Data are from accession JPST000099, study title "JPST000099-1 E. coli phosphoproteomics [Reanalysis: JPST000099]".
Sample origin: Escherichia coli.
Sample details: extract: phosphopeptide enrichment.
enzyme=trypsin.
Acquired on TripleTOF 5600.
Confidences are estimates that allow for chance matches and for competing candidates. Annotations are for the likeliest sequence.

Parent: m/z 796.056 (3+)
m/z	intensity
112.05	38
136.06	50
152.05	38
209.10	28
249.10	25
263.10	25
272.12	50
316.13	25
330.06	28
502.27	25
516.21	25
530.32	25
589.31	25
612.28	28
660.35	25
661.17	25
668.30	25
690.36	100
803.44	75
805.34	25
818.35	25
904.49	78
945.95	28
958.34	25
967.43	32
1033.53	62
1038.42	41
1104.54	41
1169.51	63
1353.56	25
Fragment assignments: 502.27 y4, 589.31 y5 +S, 690.36 y6 +T, 803.44 y7 +L, 904.49 y8 +T, 1033.53 y9 +E, 1169.51 b11, 1038.42 b10-H2O
Peptide call: YEGFGPNGSM(+15.99)IIAETLTSNVNR
Assignment confidence: fairly confident, 90%
Modifications: oxidation on M10; Monoisotopic mass: 2385.1271 Da; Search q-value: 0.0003; From protein: Probable transcriptional regulatory protein YeeN (yeeN, Q8X8V5); Observed mass: 2385.146 Da; Residues whose order the peaks leave open: Y1-I11, I12-A13, N19-R22